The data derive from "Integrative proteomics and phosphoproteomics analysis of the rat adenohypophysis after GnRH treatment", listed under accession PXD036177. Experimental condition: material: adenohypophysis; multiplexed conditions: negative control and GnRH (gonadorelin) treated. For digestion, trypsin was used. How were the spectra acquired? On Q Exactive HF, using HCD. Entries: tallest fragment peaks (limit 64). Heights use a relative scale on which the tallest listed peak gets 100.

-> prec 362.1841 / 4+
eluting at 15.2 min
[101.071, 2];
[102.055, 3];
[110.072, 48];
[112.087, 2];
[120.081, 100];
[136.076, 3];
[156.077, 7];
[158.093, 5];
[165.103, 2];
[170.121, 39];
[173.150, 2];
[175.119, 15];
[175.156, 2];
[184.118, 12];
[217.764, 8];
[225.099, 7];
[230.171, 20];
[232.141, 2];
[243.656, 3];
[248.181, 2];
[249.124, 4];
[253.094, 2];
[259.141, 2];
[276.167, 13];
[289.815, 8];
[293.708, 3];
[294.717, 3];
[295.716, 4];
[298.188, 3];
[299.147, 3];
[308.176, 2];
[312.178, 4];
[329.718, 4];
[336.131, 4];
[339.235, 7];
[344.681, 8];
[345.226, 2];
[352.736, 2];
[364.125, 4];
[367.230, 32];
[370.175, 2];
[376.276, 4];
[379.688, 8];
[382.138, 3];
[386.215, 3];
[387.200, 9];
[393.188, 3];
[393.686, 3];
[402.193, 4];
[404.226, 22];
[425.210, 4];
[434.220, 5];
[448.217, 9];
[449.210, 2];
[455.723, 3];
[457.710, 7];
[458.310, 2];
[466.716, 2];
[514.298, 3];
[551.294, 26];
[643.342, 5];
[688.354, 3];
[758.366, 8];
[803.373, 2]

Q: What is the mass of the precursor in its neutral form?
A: It comes to 1444.707 Da, via (m/z − 1.00728) × 4.

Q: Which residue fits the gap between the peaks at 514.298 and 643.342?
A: Measured gap 129.044 versus residue mass 129.043: a match to glutamate (E).

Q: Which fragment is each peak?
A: imm. F = 120.081; imm. H = 110.072; b1 = 367.230; y4 = 551.294; y3 = 404.226; intact tag = 230.171; y1 = 175.119; y2 = 276.167; b1^2 = 184.118; y3-17 = 387.200; b5^2 = 448.217; b4 = 758.366; b4^2 = 379.688; y5^2 = 344.681; int N[Deamidated]H-28 = 225.099; a1 = 339.235; y7-18^2 = 457.710; y1-17 = 158.093; b3 = 643.342; int EN[Deamidated]H-18 = 364.125; y6^2 = 402.193; y5 = 688.354; imm. E = 102.055; b2 = 514.298; b5^3 = 299.147; int EN[Deamidated]H = 382.138; y3-18 = 386.215; y6-18^2 = 393.188; y6 = 803.373; y7^2 = 466.716; imm. R-17 = 112.087; y2-17 = 259.141; imm. Q = 101.071; int N[Deamidated]H = 253.094

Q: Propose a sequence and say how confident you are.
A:
1. [TMT6plex]-HFEN[Deamidated]HFQTR: firm, 99%

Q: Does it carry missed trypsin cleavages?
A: There are none.

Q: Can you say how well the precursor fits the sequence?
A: The theoretical m/z is 362.1835, which gives an error of +1.5 ppm.